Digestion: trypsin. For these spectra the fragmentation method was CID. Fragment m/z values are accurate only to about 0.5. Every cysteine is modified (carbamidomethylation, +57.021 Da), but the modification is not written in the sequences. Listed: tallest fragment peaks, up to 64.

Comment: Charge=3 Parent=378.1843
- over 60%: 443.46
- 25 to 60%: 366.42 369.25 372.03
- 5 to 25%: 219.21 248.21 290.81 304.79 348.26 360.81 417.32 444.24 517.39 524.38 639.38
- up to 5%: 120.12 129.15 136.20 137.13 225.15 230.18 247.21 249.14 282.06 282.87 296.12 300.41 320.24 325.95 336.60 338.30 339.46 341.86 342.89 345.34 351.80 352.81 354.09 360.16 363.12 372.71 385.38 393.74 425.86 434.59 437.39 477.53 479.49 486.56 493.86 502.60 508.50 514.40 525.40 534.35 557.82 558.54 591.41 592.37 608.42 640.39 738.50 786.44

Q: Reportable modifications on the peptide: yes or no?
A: Nope.

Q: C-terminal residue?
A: K, that is, lysine.

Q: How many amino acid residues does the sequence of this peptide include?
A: 9 residues long.

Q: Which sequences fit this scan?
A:
  VFHRDDDTK (0.95)

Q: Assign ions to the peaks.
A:
- y2 +TK, 248.21
- y8²⁺, 517.39
- b2 +VF, 247.21
- b7²⁺, 443.46
- b8²⁺ +T, 493.86
- y1-H2O, 129.15
- y6-H2O²⁺ or b3-H2O, 366.42
- precursor-H2O³⁺, 372.03